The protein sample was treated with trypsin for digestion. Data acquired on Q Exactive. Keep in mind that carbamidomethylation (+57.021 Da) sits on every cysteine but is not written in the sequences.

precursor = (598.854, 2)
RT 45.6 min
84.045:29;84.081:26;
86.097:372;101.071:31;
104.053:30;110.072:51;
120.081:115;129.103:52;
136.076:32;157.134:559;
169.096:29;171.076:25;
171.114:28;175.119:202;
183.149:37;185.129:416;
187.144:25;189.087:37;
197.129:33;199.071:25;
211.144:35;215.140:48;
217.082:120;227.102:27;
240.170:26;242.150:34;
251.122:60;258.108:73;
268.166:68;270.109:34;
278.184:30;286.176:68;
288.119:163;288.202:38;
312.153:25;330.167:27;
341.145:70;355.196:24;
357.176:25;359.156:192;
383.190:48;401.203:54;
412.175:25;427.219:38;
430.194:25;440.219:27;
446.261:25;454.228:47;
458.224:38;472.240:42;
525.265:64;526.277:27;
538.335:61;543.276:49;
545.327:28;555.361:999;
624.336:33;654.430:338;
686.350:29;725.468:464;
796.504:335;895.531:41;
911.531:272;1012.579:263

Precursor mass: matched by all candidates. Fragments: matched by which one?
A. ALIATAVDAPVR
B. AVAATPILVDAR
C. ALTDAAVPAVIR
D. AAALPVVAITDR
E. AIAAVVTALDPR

C. Count the b and y ions that match: 3 for A, 3 for B, 13 for C, 1 for D and 3 for E.

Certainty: secure
Peaks accounted for: 86.097 is immonium L/I, 157.134 is a2, 169.096 is internal PA, 171.114 is internal AV, 175.119 is y1, 185.129 is b2, 187.144 is internal LT-CO, 189.087 is internal TD-CO, 197.129 is internal VP, 199.071 is internal TD-H2O, 215.140 is internal LT, 217.082 is internal TD, 242.150 is internal AAV, 258.108 is internal DAA, 268.166 is b3-H2O, 270.109 is internal TDA-H2O, 286.176 is b3, 288.119 is internal TDA, 288.202 is y2, 312.153 is internal LTD-H2O, 330.167 is internal LTD, 357.176 is internal DAAV, 359.156 is internal TDAA, 383.190 is b4-H2O, 401.203 is b4, 454.228 is b5-H2O, 472.240 is b5, 525.265 is b6-H2O, 538.335 is y5-NH3, 543.276 is b6, 555.361 is y5, 624.336 is b7-H2O, 654.430 is y6, 725.468 is y7, 796.504 is y8, 911.531 is y9, 1012.579 is y10